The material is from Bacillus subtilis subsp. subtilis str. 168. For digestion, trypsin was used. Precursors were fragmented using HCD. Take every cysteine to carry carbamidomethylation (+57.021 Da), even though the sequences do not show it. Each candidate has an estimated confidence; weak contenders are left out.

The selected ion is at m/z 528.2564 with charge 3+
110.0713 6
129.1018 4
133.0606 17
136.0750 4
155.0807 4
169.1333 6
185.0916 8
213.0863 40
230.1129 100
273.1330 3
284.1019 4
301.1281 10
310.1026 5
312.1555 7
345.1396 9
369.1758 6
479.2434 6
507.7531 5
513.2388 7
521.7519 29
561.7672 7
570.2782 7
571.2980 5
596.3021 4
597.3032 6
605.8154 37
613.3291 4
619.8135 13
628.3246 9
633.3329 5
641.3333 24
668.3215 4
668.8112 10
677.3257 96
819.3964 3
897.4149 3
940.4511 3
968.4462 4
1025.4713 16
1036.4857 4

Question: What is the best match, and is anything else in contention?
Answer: YHRRPGSMGPVDPN - high

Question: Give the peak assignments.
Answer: y2 at 230.1129, b12^2 at 677.3257, y2-NH3 at 213.0863, b9^2 at 521.7519, y1 at 133.0606, b9-NH3 at 1025.4713, b11^2 at 619.8135, b2 at 301.1281, b12-NH3^2 at 668.8112, y3 at 345.1396, b9-NH3^2 at 513.2388, b10^2 at 570.2782, b10-NH3^2 at 561.7672, internal PVD at 312.1555, H immonium at 110.0713, internal GPVD at 369.1758, internal PG at 155.0807, b4-NH3 at 596.3021, b4 at 613.3291, b12-H2O^2 at 668.3215, Y immonium at 136.0750, b8-NH3 at 968.4462, a2 at 273.1330

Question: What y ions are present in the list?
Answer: y1, y2 and y3.

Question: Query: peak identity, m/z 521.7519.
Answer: That's b9^2 at m/z 521.7519, in other words the first 9 residues (YHRRPGSMG), charge 2+.

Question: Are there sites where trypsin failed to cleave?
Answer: The enzyme failed to cut after R3, giving a count of 1.

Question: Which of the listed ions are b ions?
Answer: b2, b4, b9, b10, b11 and b12.